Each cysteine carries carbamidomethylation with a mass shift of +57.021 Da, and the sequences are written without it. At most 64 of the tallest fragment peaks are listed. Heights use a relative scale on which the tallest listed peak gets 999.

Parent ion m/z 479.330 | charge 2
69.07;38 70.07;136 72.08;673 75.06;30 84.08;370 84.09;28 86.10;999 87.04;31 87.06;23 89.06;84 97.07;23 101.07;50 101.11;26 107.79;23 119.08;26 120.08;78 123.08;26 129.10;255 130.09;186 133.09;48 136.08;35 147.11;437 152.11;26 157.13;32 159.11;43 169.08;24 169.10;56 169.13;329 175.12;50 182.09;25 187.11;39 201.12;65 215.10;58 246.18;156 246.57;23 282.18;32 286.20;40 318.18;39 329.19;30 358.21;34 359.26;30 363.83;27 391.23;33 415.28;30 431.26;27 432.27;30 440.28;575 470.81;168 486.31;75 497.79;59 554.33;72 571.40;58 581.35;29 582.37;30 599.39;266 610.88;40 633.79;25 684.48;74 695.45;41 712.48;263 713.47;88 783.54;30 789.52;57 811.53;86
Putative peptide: IKMILIVK, 0.90
Mods: none
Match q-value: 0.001
Source protein: Uncharacterized protein (ANACAC_02913, B0MHF1)
Residues: 29-36
Species: Anaerostipes caccae
Order not fixed by the main ion series: I1-I4
Peak labels: immonium L/I at 86.10; immonium V at 72.08; y1 at 147.11; immonium K-NH3 at 84.08; b5 at 599.39; b6 at 712.48; y1-H2O at 129.10; y1-NH3 at 130.09; p-NH3^2 at 470.81; y2 at 246.18; b7 at 811.53; b4 at 486.31; a6 at 684.48; a5 at 571.40; b6-NH3 at 695.45; MIL internal at 358.21; y3 at 359.26; b5-NH3 at 582.37; immonium K at 101.11

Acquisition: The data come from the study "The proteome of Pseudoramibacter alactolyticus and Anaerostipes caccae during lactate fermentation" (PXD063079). Species in the dataset: Anaerostipes caccae and Pseudoramibacter alactolyticus. Sample conditions: material: cells; time: mid-exponential phase. Proteolysis was carried out with trypsin. Mass spectrometer: Q Exactive. Fragmentation method: HCD.